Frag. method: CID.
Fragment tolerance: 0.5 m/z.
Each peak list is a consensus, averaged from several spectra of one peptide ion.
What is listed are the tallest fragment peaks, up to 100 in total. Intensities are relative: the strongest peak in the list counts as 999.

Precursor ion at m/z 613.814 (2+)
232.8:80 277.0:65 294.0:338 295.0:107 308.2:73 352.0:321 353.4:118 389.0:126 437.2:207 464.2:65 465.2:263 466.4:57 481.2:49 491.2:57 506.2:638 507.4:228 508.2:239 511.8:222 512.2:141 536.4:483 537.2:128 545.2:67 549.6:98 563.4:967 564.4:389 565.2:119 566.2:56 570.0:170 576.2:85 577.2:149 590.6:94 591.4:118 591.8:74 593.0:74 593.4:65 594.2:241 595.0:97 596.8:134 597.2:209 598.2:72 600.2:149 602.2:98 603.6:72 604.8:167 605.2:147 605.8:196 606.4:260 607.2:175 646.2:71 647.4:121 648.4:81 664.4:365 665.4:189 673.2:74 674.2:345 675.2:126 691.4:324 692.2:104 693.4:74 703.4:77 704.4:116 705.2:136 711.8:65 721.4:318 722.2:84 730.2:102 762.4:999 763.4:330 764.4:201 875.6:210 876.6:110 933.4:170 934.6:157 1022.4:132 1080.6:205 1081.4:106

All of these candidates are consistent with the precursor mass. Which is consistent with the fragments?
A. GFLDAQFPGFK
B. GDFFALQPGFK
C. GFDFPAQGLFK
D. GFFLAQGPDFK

GFFLAQGPDFK, candidate D.

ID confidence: 0.99
Ion assignments: y(7) 762.4; y(5) 563.4; y(4) 506.2; b(5) 536.4; y(5) iso1 564.4; b(6) 664.4; y(2) 294.0; y(7) iso1 763.4; y(6) 691.4; b(3) 352.0; b(7) 721.4; b(4) 465.2; y(4) iso1 507.4; y(9)++ 511.8; y(8) 875.6; a(4) 437.2; b(10) 1080.6; b(6) iso1 665.4; b(9) 933.4; p-H2O++ 604.8; y(9) 1022.4; b(6)-NH3 647.4; b(7)-NH3 704.4; y(8) iso1 876.6; b(10) iso1 1081.4; b(7)-H2O 703.4; b(6)-H2O 646.2; y(5)-H2O 545.2; b(4) iso1 466.4